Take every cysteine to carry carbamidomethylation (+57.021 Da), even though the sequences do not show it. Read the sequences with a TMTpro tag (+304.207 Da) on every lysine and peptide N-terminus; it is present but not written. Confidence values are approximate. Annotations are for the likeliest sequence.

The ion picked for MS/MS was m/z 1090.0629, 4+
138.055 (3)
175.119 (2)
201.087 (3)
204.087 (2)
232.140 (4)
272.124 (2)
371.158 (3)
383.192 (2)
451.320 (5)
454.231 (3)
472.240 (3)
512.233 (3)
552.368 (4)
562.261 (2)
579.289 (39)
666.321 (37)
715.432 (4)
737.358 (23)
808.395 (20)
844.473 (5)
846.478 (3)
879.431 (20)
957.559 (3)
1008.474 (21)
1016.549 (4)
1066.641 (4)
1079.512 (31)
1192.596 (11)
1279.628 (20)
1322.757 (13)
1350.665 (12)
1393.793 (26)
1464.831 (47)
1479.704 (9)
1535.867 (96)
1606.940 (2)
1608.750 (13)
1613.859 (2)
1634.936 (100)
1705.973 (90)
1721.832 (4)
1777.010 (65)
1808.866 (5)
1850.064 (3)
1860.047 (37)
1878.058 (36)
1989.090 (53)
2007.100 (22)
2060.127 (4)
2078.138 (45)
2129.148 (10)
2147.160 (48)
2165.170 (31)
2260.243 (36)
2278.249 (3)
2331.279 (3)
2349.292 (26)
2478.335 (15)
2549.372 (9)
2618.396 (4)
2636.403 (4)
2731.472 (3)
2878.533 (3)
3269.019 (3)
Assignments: y1+ +R = 175.119, y2+ +G = 232.140, y5+ +PSY = 579.289, y6+ +S = 666.321, y7+ +A = 737.358, y8+ +A = 808.395, y9+ +A = 879.431, y10+ +E = 1008.474, y11+ +A = 1079.512, y12+ +L = 1192.596, y13+ +S = 1279.628, y14+ +A = 1350.665, y15+ +E = 1479.704, y16+ +E = 1608.750, y17+ +L = 1721.832, y18+ +S = 1808.866, b4+ = 1066.641, b8+ = 1322.757, b9+ +A = 1393.793, b10+ +A = 1464.831, b11+ +A = 1535.867, b12+ +V = 1634.936, b13+ +A = 1705.973, b14+ +A = 1777.010, b15+ +T = 1878.058, b16+ +E = 2007.100, b17+ +A = 2078.138, b18+ +S = 2165.170, b19+ +L = 2278.249, b20+ +A = 2349.292, b21+ +E = 2478.335, b22+ +A = 2549.372, b23+ +S = 2636.403, b25+ +LE = 2878.533, y5-NH3+ = 562.261, b15-H2O+ = 1860.047, b16-H2O+ = 1989.090, b17-H2O+ = 2060.127, b18-H2O+ = 2147.160, b19-H2O+ = 2260.243, b20-H2O+ = 2331.279, b23-H2O+ = 2618.396, b24-H2O+ = 2731.472, a12+ = 1606.940, a15+ = 1850.064, internal AE = 201.087, internal AEA = 272.124
Matches:
1. EKAEAGGAAAAVAATEASLAEASLEEASLAEAAASPSYGR 95%
Elemental formula: C173[13C]14H304N46[15N]4O68
Monoisotopic mass: 4356.2218 Da
Share of listed intensity explained: 95%
Backbone bonds with an ion: 31 of 39
Protein match: Poly(A) binding protein, cytoplasmic 1-like 2A (Pabpc1l2b, A0A8I5ZSJ2)
Taxon: Rattus norvegicus
Precursor neutral mass: 4356.222 Da

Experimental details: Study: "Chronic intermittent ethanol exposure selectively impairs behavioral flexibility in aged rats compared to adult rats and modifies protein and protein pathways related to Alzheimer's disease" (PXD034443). Sample origin: Rattus norvegicus. The sample: material: hippocampus; time: aged (70 weeks old at start); tmt mix: ethanol gavage and water gavage rats; fraction: 15. The proteins were cleaved with trypsin. Instrument = Q Exactive HF.